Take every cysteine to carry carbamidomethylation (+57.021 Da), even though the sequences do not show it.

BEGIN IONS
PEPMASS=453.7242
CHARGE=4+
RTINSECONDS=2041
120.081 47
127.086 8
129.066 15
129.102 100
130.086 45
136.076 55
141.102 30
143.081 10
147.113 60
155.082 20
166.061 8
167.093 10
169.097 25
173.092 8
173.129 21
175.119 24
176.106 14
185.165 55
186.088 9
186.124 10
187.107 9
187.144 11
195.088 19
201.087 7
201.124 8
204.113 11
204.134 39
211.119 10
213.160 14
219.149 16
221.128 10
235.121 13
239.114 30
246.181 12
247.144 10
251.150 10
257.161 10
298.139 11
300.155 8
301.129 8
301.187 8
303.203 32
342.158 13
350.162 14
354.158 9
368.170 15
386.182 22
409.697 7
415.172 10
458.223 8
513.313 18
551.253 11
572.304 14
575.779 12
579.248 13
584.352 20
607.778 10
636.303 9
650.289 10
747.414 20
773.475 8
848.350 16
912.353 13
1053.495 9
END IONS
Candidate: IVFTHPAESGHAM(+15.99)DVGK
Match confidence: 90%
Next best: none
Modified residues: oxidation on M13
Formula: C79H122N22O25S
Monoisotopic mass: 1810.8672 Da
Taxon: Treponema denticola
Precursor neutral mass: 1810.868 Da
Order not shown by the fragments: I1-V2, F3-H5, P6-H11, A12-D14
What each peak is:
| m/z | ion |
|---|---|
| 120.08 | F immonium |
| 129.10 | y_1-H2O |
| 130.09 | y_1-NH3 |
| 147.11 | y_1 |
| 185.17 | a_2 |
| 186.12 | y_2-H2O |
| 187.11 | y_2-NH3 |
| 204.13 | y_2 |
| 213.16 | b_2 |
| 298.14 | int(PAE) |
| 303.20 | y_3 |
| 368.17 | int(FTH-H2O) |
| 386.18 | int(FTH) |
| 572.30 | y_6-CH4SO |
| 575.78 | y_12-CH4SO²⁺ |
| 579.25 | int(PAESGH) |
| 607.78 | y_12²⁺ |
| 636.30 | y_6 |
| 1053.50 | y_11-CH4SO |

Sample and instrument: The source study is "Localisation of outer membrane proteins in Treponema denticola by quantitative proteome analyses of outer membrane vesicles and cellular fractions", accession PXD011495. Derived from Treponema denticola ATCC 35405. Sample conditions: strain: ATCC 35405. Peptides were produced with trypsin as the protease. Acquisition was done on Q Exactive.